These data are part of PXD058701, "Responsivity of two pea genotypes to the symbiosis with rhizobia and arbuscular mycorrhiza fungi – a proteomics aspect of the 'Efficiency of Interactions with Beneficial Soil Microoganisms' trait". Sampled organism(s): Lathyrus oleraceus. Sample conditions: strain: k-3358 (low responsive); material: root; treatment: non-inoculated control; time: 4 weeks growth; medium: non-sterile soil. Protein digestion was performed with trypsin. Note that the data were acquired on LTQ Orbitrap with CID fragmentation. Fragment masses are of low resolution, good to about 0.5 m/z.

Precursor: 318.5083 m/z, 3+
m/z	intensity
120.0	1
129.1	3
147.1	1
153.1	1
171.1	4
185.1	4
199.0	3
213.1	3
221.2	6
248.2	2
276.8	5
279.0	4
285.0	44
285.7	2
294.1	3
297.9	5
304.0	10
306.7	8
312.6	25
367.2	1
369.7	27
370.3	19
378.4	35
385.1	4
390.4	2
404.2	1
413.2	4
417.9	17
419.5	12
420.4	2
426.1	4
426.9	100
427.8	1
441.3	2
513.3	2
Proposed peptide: TPADKFFK - 99%
Formula: C46H68N10O12
Calculated monoisotopic mass: 952.5018 Da
Error: +1.3 ppm
Matched intensity: 67%
Bond coverage: 5 of 7
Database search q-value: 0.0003
Neutral mass: 952.503 Da
Residues the ladder does not order: A3-D4, F7-K8
Peak assignments: 294.1 is y2, 441.3 is y3, 221.2 is y3^2, 378.4 is y6^2, 426.9 is y7^2, 199.0 is b2, 385.1 is b4, 129.1 is y1-H2O, 417.9 is y7-H2O^2, 171.1 is a2, 285.0 is y7^3 or y4^2, 312.6 is p-H2O^3